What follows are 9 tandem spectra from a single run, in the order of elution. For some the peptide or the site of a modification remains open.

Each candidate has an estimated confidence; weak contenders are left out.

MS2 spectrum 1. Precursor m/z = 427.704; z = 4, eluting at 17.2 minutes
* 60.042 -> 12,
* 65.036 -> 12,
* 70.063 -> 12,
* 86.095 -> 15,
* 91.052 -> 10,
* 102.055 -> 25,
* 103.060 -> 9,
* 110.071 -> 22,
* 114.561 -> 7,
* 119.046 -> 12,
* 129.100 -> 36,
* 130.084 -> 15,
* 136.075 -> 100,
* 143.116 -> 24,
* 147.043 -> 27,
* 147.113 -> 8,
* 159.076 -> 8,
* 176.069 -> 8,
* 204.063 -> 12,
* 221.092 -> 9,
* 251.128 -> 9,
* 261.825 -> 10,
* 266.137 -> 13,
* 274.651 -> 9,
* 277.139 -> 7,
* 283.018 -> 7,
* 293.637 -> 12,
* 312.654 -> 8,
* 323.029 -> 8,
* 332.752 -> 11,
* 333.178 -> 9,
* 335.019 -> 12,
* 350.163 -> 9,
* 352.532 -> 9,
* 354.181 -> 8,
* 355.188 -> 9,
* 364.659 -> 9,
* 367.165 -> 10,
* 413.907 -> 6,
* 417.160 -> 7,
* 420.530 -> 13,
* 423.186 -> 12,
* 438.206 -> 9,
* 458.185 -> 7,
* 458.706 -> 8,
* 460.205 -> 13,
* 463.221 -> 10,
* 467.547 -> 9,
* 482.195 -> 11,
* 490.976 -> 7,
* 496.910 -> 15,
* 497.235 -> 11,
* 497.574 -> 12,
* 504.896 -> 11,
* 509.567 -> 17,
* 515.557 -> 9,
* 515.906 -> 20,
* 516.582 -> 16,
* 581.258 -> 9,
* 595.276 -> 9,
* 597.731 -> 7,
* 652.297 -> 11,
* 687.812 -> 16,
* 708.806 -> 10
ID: YGIDHSAATEDSKGEK (secure)
Chemical formula: C71H110N20O29; Backbone bonds with an ion: 8 of 15; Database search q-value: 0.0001; Protein match: DUF4212 domain-containing protein (HFX_5132, I3R9Q6); Residues: 119-134
Peak assignments:
y1: 147.113
y3: 333.178
y5^2+: 274.651
y12^3+: 420.530
y13^2+: 687.812
b2: 221.092
b5^2+: 293.637
b9^2+: 458.706
y1-NH3: 130.084
y8-H2O^2+: 438.206
internal ATED: 417.160
internal EDSK: 460.205
imm L/I: 86.095
imm E: 102.055
imm H: 110.071
imm Y: 136.075

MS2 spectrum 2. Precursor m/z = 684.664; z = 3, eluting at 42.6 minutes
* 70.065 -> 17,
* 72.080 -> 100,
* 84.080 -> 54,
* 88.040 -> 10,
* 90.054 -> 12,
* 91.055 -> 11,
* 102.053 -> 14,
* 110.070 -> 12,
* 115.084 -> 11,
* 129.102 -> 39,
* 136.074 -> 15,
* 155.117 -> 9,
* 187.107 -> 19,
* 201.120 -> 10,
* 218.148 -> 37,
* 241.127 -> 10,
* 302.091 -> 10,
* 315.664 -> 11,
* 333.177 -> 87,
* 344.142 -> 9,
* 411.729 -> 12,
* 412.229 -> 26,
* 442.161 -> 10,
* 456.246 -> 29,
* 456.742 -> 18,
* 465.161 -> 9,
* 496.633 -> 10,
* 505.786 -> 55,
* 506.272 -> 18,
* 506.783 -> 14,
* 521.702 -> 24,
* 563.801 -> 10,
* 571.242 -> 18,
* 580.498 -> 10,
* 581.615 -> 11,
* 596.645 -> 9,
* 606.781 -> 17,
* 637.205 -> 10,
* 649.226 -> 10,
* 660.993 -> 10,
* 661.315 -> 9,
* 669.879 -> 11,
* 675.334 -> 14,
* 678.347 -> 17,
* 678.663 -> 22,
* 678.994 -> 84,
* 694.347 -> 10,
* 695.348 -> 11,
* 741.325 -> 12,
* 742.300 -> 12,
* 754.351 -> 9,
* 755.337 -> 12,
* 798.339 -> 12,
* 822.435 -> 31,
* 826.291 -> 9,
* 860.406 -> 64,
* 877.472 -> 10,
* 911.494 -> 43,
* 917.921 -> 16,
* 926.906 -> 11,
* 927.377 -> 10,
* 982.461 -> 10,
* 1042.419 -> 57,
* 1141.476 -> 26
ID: YREEYGEDVPLRPDDKA (secure)
Chemical formula: C89H134N24O32; Backbone bonds with an ion: 9 of 16; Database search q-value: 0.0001; Protein match: Gas vesicle protein C (gvpC, Q02228); Residues: 365-381
Peak assignments:
y1: 90.054
y2: 218.148
y3: 333.177
y8: 911.494
y8^2+: 456.246
y9^2+: 505.786
b5: 741.325
b6: 798.339
b7: 927.377
b8: 1042.419
b8^2+: 521.702
b9: 1141.476
b9^2+: 571.242
b12^2+: 754.351
b14^2+: 860.406
b15^2+: 917.921
y2-NH3: 201.120
p-H2O^3+: 678.663
p-NH3^3+: 678.994
internal EDV: 344.142
internal YGED: 465.161
internal PLRPDD: 694.347
imm P: 70.065
imm V: 72.080
imm K-NH3: 84.080
imm D: 88.040
imm Y: 136.074

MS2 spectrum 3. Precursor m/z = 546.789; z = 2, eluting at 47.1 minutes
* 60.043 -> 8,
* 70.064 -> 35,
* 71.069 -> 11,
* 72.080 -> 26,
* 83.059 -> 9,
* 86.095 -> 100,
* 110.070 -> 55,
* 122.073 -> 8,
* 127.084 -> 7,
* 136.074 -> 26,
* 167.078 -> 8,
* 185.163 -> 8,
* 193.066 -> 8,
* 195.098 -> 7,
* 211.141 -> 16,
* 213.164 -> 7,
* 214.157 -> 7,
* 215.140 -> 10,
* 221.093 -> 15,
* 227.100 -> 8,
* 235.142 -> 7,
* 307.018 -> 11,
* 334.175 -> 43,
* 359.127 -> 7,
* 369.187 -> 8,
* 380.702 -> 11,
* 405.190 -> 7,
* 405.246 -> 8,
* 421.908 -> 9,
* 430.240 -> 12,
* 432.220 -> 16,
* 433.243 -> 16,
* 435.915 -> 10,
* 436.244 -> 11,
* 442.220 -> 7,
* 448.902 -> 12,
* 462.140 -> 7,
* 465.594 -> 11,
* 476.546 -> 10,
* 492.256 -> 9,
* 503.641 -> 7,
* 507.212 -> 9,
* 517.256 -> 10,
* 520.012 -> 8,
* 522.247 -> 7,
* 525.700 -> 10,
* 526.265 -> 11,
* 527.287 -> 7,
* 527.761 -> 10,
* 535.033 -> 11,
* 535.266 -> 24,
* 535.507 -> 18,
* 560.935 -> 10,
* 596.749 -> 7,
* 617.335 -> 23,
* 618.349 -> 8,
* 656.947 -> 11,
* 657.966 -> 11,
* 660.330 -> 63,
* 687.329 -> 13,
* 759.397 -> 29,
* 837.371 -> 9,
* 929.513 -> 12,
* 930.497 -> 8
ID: YGLVIDQER (secure)
Chemical formula: C48H77N13O16; Backbone bonds with an ion: 5 of 8; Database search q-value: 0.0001; Protein match: 4Fe-4S dicluster domain-containing protein (hmoA, I3R6N9); Residues: 4-12
Peak assignments:
y3: 432.220
y5: 660.330
y6: 759.397
y8: 929.513
b2: 221.093
b3: 334.175
b4: 433.243
a4: 405.246
imm V: 72.080
imm L/I: 86.095
imm Y: 136.074

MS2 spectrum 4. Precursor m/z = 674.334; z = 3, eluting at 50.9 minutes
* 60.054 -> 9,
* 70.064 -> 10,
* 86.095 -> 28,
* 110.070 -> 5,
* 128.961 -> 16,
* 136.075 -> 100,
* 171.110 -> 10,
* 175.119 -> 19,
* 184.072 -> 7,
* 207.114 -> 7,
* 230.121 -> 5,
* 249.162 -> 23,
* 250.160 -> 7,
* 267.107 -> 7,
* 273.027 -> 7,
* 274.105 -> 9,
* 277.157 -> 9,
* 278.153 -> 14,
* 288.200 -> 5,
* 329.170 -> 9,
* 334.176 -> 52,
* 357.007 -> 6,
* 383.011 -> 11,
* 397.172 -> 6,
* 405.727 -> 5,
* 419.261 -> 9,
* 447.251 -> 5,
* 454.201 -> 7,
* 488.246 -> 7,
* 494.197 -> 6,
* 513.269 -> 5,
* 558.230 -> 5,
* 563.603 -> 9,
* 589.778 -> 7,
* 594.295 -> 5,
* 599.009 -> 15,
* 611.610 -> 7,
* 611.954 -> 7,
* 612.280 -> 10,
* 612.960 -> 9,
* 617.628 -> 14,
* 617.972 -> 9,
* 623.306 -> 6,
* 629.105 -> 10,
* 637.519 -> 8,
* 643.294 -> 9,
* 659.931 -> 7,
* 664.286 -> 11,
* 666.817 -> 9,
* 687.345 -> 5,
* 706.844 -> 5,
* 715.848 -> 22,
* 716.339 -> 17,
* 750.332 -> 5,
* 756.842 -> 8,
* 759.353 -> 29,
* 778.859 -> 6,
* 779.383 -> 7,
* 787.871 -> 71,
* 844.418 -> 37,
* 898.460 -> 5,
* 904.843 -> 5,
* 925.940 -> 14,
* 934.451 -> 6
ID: GLYLGSGEGYGASHAINQAR (probable)
Chemical formula: C87H133N27O29; Backbone bonds with an ion: 8 of 19; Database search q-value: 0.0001
Peak assignments:
y1: 175.119
y11^2+: 594.295
y13^2+: 687.345
y14^2+: 715.848
y15^2+: 759.353
y16^2+: 787.871
y17^2+: 844.418
y18^2+: 925.940
y18^3+: 617.628
b2: 171.110
b3: 334.176
b4: 447.251
y14-H2O^2+: 706.844
y16-H2O^2+: 778.859
a4: 419.261
internal SGE: 274.105
internal LY: 277.157
imm L/I: 86.095
imm H: 110.070
imm Y: 136.075

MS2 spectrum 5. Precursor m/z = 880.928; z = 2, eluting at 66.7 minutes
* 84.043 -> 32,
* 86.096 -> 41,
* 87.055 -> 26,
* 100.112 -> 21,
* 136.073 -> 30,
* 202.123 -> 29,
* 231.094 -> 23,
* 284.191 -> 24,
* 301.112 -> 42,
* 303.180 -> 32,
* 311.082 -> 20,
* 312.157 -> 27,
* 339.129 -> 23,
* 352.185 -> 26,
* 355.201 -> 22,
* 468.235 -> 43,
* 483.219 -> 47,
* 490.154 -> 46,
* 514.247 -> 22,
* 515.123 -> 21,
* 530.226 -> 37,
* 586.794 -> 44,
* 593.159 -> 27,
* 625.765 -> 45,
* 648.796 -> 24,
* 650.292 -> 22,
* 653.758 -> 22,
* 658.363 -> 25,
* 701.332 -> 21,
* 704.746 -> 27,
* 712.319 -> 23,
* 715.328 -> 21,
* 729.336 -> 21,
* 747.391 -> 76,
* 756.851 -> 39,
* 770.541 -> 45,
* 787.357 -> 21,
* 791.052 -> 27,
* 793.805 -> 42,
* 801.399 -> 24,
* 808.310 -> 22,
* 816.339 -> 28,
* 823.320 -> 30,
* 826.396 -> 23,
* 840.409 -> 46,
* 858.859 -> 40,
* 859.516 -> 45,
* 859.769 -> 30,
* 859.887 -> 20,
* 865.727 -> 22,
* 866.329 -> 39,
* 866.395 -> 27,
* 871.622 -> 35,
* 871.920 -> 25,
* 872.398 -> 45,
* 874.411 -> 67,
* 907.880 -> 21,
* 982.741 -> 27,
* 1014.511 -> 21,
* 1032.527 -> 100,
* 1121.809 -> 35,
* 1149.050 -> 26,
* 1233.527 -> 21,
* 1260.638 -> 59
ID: GNETVDIDGITETIQR (probable)
Chemical formula: C72H121N21O30; Backbone bonds with an ion: 5 of 15; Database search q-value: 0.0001; Protein match: acetate--CoA ligase (ADP-forming) (HFX_0998, I3R3A6); Residues: 642-657
Peak assignments:
y2: 303.180
y6: 747.391
y9: 1032.527
y11: 1260.638
b3: 301.112
b7: 729.336
y9-H2O: 1014.511
b5-H2O: 483.219
p-H2O^2+: 871.920
imm E-H2O: 84.043
imm L/I: 86.096
imm N: 87.055

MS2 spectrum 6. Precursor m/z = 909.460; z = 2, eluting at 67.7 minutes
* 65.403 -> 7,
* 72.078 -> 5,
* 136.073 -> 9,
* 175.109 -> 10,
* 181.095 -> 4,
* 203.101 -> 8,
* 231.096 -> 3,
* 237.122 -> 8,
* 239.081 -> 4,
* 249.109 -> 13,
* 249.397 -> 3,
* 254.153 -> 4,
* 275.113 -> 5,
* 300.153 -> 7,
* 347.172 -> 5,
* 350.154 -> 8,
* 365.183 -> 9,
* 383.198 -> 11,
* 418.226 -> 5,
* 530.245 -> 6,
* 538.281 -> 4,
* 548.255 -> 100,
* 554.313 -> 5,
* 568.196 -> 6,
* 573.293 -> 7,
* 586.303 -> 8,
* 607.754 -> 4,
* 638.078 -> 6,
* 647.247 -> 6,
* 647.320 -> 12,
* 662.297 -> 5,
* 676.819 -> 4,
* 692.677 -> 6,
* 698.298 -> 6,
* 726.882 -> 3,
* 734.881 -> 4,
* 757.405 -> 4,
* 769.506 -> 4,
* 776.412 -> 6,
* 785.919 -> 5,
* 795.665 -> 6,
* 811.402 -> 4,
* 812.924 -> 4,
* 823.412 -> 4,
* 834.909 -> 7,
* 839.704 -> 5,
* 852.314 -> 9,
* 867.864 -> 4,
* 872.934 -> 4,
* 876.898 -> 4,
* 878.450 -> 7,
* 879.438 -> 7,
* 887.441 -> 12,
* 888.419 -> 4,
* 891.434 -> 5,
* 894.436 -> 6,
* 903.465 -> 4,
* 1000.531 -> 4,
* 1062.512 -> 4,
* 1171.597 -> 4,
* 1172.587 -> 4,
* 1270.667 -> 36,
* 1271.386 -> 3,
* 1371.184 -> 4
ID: SRESIIAGDIEVPTTTE (probable)
Chemical formula: C76H128N20O31; Backbone bonds with an ion: 5 of 16; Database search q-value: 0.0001; Protein match: ABC transporter (HFX_1477, I3R4M5); Residues: 358-374
Peak assignments:
y2: 249.109
y3: 350.154
y5: 548.255
y6: 647.320
b5: 573.293
b11: 1171.597
b11^2+: 586.303
b12: 1270.667
b14^2+: 734.881
y2-H2O: 231.096
y5-H2O: 530.245
b15-H2O^2+: 776.412
internal TT-CO: 175.109
internal TT: 203.101
internal PTT: 300.153
imm V: 72.078

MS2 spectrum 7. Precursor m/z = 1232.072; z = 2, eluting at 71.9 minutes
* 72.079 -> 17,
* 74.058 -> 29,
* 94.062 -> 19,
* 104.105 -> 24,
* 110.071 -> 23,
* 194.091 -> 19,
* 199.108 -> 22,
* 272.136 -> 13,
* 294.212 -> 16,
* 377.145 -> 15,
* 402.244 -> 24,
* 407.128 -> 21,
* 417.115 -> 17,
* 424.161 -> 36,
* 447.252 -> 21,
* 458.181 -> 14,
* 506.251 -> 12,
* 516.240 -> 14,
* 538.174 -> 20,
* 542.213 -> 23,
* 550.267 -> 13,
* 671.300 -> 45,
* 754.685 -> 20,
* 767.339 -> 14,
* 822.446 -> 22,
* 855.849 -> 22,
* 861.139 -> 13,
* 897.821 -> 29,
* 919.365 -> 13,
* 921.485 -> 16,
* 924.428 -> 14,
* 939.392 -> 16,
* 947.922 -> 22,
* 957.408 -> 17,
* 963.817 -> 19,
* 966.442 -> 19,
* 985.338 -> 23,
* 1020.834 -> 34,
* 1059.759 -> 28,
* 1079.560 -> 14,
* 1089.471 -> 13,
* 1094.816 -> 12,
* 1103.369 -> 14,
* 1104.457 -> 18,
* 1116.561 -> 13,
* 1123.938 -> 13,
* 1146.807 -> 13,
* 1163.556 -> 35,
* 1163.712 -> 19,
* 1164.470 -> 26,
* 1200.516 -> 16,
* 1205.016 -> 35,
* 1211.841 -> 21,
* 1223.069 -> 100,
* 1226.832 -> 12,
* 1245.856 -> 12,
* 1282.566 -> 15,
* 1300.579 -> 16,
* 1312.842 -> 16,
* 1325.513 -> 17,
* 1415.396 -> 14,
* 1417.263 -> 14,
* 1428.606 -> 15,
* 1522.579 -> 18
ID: EGVTFHNGDELTPEDVAYSINR (uncertain)
Peak assignments:
y3: 402.244
y7: 822.446
y10: 1163.556
b9: 957.408
b12: 1300.579
y2-NH3: 272.136
b5-H2O: 516.240
b7-H2O: 767.339
b9-H2O: 939.392
b12-H2O: 1282.566
p-H2O^2+: 1223.069
imm V: 72.079
imm H: 110.071

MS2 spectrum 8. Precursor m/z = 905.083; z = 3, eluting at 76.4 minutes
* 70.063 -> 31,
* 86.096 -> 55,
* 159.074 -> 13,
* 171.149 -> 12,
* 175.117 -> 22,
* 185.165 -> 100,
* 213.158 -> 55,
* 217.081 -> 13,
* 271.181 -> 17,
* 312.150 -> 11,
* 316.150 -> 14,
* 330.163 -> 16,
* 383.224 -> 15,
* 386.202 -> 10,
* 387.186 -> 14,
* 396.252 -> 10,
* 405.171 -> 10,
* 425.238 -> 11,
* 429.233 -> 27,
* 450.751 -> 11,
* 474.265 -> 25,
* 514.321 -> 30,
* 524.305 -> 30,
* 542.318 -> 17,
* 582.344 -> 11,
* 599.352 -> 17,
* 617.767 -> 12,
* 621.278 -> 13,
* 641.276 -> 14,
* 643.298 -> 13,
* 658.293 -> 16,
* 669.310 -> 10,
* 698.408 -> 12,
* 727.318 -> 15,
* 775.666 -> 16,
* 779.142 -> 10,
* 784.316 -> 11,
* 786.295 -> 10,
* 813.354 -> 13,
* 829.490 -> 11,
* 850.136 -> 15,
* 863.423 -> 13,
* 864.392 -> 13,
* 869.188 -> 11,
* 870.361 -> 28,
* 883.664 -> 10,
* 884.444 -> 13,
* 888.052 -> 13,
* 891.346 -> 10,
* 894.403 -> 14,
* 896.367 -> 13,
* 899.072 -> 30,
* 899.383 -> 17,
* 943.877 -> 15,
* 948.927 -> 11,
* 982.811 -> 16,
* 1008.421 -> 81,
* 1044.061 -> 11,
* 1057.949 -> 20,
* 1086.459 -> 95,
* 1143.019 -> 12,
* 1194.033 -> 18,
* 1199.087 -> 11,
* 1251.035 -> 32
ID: LVDTLGVEFDGDDGGDREFSDAVER (probable)
Chemical formula: C114H173N31O46; Backbone bonds with an ion: 10 of 24; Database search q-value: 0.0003; Protein match: Sulfatase (HFX_1588, I3R4Y4); Residues: 453-477
Peak assignments:
y1: 175.117
y4: 474.265
y12^2+: 669.310
y16^2+: 870.361
y17^2+: 943.877
y18^2+: 1008.421
y19^2+: 1057.949
y20^2+: 1086.459
y21^2+: 1143.019
y23^2+: 1251.035
b2: 213.158
b4: 429.233
b5: 542.318
b7: 698.408
y3-NH3: 386.202
b5-H2O: 524.305
a2: 185.165
a5: 514.321
p-H2O^3+: 899.072
internal DT: 217.081
internal VDT: 316.150
internal DTL: 330.163
internal DTLG: 387.186
imm L/I: 86.096

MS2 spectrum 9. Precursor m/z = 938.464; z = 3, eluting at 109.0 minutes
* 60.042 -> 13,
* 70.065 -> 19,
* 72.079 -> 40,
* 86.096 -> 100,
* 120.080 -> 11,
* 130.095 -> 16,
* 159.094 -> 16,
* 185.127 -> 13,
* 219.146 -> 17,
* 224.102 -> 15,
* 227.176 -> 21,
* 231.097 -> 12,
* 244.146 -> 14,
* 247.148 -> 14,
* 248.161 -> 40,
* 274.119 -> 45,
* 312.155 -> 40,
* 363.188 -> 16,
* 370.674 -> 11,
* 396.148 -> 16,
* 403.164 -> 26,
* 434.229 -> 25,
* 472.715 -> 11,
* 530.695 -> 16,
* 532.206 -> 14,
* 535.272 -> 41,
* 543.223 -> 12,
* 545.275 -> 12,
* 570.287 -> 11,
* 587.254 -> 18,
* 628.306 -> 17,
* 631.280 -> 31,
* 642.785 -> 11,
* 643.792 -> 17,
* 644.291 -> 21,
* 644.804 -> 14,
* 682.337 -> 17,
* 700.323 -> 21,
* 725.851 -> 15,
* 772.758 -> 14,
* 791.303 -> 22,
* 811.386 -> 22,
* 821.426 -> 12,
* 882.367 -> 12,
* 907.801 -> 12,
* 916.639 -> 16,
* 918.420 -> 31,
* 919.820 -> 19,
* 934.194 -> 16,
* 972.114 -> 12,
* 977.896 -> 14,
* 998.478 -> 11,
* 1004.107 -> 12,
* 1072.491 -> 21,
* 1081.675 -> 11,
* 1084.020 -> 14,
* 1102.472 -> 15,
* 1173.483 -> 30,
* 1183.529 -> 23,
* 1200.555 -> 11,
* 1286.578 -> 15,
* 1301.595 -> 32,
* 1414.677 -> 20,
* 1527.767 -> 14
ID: LC[Carbamidomethyl]EEVC[Carbamidomethyl]PVDAILLTQNFEFTADTK (probable)
Chemical formula: C123H193N29O42S2; Backbone bonds with an ion: 18 of 23; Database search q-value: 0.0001; Protein match: (4Fe-4S)-binding protein (nuoI, I3R388); Residues: 87-110
Peak assignments:
y2: 248.161
y3: 363.188
y4: 434.229
y5: 535.272
y6: 682.337
y7: 811.386
y9: 1072.491
y10: 1200.555
y11: 1301.595
y12: 1414.677
y13: 1527.767
b2: 274.119
b3: 403.164
b4: 532.206
b5: 631.280
b6: 791.303
b9: 1102.472
b10: 1173.483
b11: 1286.578
y10-NH3: 1183.529
y11-NH3^2+: 642.785
internal AI: 185.127
internal IL: 227.176
internal PVD: 312.155
imm P: 70.065
imm V: 72.079
imm L/I: 86.096
imm F: 120.080

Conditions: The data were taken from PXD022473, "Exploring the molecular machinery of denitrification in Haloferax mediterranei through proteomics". This one is from Haloferax mediterranei ATCC 33500. Membrane pellet solubilised with Triton X-100, enriched by DEAE-Sepharose then Q-Sepharose; TCA precipitation, reduction, alkylation, trypsin in-solution digestion, C18 desalting; Agilent 1290 LC with AdvanceBio peptide mapping column, 6550 QTOF, positive ESI, Auto MS/MS top 20. Recorded for this sample: strain: R-4 (ATCC 33500); material: membrane fraction (detergent micelles); genotype: wild type; treatment: anaerobic with 50 mM nitrate (denitrifying); time: 6 days anaerobic incubation; medium: 20% salt water with 0.5% yeast extract; extract: Triton X-100 solubilised membrane proteins; method: reversed-phase peptide LC, positive ESI QTOF, Auto MS/MS. Digest: trypsin. Note that fragmentation was by CID.